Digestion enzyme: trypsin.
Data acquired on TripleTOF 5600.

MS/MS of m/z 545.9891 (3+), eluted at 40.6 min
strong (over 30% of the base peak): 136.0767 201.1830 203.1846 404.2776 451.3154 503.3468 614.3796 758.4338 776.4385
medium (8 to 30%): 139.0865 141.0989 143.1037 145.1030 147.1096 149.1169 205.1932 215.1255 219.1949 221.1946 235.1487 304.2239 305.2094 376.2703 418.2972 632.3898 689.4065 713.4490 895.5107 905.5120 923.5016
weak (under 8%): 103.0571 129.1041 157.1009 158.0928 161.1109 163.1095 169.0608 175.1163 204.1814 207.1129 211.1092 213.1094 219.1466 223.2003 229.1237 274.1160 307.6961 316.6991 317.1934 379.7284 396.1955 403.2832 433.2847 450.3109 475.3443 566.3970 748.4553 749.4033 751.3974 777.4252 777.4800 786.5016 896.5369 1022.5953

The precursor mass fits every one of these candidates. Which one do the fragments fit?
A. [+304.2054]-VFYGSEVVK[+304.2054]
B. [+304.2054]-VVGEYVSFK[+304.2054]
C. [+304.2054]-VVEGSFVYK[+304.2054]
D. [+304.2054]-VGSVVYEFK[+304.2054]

Choose C, [+304.2054]-VVEGSFVYK[+304.2054].

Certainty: confident, 99%
Assigned peaks:
136.08,Y immonium
305.21,cleaved tag
307.70,y2^2+
404.28,b1
451.32,y1
475.34,a2
503.35,b2
614.38,y2
632.39,b3
689.41,b4
713.45,y3
758.43,b5-H2O
776.44,b5
895.51,a6
905.51,b6-H2O
923.50,b6
1022.60,b7